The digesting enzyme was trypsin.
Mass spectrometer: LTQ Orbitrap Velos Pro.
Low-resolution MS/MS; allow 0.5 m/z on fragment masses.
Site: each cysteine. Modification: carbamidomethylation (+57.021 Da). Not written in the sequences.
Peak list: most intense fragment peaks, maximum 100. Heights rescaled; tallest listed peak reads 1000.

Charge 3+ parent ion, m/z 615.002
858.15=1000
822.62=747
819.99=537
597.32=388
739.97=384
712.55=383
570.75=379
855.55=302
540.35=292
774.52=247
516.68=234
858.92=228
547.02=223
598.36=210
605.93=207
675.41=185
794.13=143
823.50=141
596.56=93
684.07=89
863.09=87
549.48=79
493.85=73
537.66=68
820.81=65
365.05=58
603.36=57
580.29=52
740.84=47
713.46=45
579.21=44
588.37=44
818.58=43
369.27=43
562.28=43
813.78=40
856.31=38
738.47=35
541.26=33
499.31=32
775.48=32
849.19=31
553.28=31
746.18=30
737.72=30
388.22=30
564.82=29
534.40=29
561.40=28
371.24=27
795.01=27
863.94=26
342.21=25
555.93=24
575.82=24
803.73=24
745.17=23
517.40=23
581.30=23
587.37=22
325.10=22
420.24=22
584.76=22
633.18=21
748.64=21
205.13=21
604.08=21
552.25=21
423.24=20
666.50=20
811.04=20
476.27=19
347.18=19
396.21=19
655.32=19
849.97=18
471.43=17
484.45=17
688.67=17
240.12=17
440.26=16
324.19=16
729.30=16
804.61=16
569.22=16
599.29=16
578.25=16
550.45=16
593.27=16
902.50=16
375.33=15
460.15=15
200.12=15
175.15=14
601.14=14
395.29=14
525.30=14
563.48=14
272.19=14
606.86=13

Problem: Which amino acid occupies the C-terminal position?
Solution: Arginine, symbol R.

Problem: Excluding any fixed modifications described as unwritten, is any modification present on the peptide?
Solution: No, nothing to report.

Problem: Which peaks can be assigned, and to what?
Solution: 858.15 (y18^2), 822.62 (y17^2), 712.55 (y15^2), 540.35 (y11-H2O^2), 605.93 (y12^2), 794.13 (y16^2), 684.07 (y14^2), 549.48 (y11^2), 369.27 (y3), 534.40 (b6), 420.24 (b4)

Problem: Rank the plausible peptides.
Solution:
* KAGYGGVIGVGQGSSRPPR	99%

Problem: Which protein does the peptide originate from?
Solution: Probable cytosol aminopeptidase (pepA, P9WHT3), residues 235 to 253.